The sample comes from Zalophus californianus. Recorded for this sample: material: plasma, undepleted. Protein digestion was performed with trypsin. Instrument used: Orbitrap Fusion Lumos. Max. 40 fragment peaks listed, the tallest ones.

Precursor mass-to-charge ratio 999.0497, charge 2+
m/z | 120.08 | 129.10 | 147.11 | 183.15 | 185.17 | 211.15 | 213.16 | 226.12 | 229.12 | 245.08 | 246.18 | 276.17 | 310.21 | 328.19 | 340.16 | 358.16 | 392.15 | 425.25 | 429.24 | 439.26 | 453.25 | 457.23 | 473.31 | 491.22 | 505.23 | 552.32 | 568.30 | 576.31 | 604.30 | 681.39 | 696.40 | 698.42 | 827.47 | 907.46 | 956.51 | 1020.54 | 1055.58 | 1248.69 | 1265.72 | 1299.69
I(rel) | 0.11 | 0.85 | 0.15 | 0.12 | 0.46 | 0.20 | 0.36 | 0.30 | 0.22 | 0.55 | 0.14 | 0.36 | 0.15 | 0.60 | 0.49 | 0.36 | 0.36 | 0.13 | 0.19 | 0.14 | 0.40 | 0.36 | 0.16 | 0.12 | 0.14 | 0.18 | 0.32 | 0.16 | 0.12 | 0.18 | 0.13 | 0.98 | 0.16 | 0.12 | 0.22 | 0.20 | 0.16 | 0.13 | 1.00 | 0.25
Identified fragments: y(1) at 147.11; y(2) at 246.18; y(4) at 473.31; y(6) at 698.42; y(7) at 827.47; y(8) at 956.51; y(9) at 1055.58; y(11) at 1265.72; b(2) at 213.16; b(3) at 328.19; b(4) at 457.23; b(5) at 604.30; b(11) at 1299.69; y(1)-H2O at 129.10; y(6)-NH3 at 681.39; y(11)-NH3 at 1248.69; a(2) at 185.17; a(4) at 429.24; a(5) at 576.31; int. PL-CO at 183.15; int. PL at 211.15; int. PQ at 226.12; int. LD at 229.12; int. DE at 245.08; int. FK at 276.17; int. PLV at 310.21; int. PQN at 340.16; int. LDE at 358.16; int. DEF at 392.15; int. PLVE at 439.26; int. PQNL at 453.25; int. LDEF at 505.23; int. PQNLV at 552.32; int. PLVEE at 568.30; imm(F) at 120.08
Possible peptides: {"VLDEFKPLVEEPQNLVK": 0.99}
PTMs: none
Error: -1.6 ppm
Matched intensity: 94%
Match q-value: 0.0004
From protein: Albumin (ALB, A0A6J2DJK1)
Location: 397-413
Taxon: Zalophus californianus